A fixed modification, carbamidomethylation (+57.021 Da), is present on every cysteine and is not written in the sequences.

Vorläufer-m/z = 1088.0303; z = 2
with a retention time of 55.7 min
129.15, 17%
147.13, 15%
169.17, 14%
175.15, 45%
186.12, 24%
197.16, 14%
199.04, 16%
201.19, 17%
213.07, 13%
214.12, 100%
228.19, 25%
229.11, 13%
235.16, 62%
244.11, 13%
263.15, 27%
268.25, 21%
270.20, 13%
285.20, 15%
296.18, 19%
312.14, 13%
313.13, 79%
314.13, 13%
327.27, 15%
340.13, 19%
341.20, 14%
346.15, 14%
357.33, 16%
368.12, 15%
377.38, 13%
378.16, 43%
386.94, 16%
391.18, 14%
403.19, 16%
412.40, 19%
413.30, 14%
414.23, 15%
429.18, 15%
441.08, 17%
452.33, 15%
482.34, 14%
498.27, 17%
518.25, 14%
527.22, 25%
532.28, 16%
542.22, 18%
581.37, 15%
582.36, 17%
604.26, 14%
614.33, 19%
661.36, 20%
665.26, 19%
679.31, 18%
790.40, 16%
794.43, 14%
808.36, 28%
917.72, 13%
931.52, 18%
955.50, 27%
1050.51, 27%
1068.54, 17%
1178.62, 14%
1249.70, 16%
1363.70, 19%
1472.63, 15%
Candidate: VNVVQYPELSDHEFIEEK (confident)
PTMs: none | Share of listed intensity explained: 30% | From protein: Anaphase-promoting complex subunit 1 (ANAPC1, Q9H1A4) | Protein positions: 1049-1066 | Protein's organism: Homo sapiens | Observed mass: 2174.046 Da | Stretches of unproven order: V1-N2, Q5-Y6, P7-D11, I15-E17
Peaks accounted for: 214.12 b2, 313.13 b3, 186.12 a2, 412.40 b4, 296.18 b3-NH3, 665.26 y5, 1363.70 b12-H2O, 931.52 y7, 129.15 y1-H2O, 147.13 y1, 1472.63 y12, 285.20 a3, 197.16 b2-NH3, 794.43 y6, 518.25 y4

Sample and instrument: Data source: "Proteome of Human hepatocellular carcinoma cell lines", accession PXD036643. Origin (species): Homo sapiens. Recorded for this sample: run type: fraction series; strain: HCCLM3; material: cultured cells; health: hepatocellular carcinoma; medium: DMEM with 10% fetal bovine serum; extract: whole-cell lysate tryptic peptides, high-pH reversed-phase fractionated; fraction: 3. Protease: trypsin. Mass spectrometer: Q Exactive HF. Fragmentation method: HCD. Fragment tolerance: 0.5 m/z.